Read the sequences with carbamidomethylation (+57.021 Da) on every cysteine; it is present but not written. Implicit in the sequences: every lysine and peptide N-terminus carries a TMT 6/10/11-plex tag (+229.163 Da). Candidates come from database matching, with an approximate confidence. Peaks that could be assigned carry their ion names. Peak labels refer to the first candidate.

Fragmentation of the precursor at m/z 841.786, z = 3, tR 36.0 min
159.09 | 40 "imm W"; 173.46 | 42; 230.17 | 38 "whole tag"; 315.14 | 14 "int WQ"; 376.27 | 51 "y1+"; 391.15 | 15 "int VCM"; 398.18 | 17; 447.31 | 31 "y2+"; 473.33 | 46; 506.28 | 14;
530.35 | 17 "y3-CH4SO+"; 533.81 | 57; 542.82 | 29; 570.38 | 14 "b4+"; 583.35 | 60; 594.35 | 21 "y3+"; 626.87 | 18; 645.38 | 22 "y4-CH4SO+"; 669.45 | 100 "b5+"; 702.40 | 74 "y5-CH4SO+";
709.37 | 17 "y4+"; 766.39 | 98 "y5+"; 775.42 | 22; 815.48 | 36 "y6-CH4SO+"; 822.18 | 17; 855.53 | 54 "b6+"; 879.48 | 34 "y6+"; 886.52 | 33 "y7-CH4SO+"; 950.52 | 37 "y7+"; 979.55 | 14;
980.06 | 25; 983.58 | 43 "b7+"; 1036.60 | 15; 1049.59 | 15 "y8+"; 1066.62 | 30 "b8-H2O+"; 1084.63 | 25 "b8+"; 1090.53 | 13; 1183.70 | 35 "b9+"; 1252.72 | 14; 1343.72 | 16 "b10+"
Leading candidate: IGLGVWQTVCMVALGDM[Oxidation]AK
Reliability: very strong, 99%
Formula: C106[13C]8H189N25[15N]2O30S3 | Theoretical neutral mass: 2522.3465 Da | Explained intensity: 69% | Protein: Putative mitochondrial carrier protein (CTHT_0008520, G0S028) | Position in protein: 282-300 | Taxon: Chaetomium thermophilum | Measured neutral mass: 2522.336 Da | Stretches of unproven order: I1-G4

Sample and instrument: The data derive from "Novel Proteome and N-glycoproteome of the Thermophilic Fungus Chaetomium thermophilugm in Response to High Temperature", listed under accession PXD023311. Biological source: Thermochaetoides thermophila. Conditions of this sample: strain: CGMCC 3.17990; material: mycelium; medium: CCM medium; time: 3 days growth; temperature: 30, 50 and 55 °C mixed in one TMT set; fraction: 12. Proteolytic enzyme: trypsin. Tandem mass spectra were obtained on Q Exactive Plus by means of HCD fragmentation.